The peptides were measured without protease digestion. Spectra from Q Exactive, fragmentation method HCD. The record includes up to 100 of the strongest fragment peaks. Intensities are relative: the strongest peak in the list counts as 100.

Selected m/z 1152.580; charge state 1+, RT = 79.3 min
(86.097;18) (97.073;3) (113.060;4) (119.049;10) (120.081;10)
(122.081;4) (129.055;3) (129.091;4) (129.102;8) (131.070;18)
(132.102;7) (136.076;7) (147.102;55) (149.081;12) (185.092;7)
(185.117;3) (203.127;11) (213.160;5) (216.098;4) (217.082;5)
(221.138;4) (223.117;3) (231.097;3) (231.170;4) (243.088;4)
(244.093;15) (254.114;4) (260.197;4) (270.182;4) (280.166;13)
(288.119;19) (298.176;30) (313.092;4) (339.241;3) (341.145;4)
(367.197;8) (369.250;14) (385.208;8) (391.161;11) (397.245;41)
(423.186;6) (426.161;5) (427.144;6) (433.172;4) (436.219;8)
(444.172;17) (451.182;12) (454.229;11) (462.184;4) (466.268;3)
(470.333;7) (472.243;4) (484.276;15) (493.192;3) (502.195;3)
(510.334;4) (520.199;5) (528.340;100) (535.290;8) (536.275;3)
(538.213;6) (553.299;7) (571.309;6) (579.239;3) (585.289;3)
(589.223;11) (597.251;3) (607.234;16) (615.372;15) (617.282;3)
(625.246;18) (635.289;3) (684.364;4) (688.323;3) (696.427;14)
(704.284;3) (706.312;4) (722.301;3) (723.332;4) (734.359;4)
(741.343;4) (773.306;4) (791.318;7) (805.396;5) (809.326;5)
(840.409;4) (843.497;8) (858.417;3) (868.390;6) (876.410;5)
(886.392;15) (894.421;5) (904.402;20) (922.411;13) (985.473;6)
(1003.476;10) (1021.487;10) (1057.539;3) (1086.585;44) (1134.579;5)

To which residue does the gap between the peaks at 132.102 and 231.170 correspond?
The spacing of 99.068 matches valine (V), whose residue mass is 99.068.

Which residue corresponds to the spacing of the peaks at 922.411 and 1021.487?
Spacing 99.076 -> valine (V), residue mass 99.068.

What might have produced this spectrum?
SEAYSSPSIVL, probability 99%

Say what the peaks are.
528.340 y5, 397.245 PSIV internal, 298.176 PSI internal, 904.402 b9-H2O, 288.119 b3, 86.097 L/I immonium, 625.246 b6, 607.234 b6-H2O, 615.372 y6, 922.411 b9, 280.166 PSI-H2O internal, 451.182 b4, 1021.487 b10, 1003.476 b10-H2O, 385.208 SPSI internal, 136.076 Y immonium, 791.318 b8-H2O, 132.102 y1, 423.186 a4, 538.213 b5, 217.082 b2, 894.421 a9, 809.326 b8, 520.199 b5-H2O, 213.160 y2-H2O, 1134.579 p-H2O, 510.334 y5-H2O, 231.170 y2, 597.251 a6, 722.301 b7, 704.284 b7-H2O

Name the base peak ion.
m/z 528.340 is y5: the last 5 residues (PSIVL), charge 1+.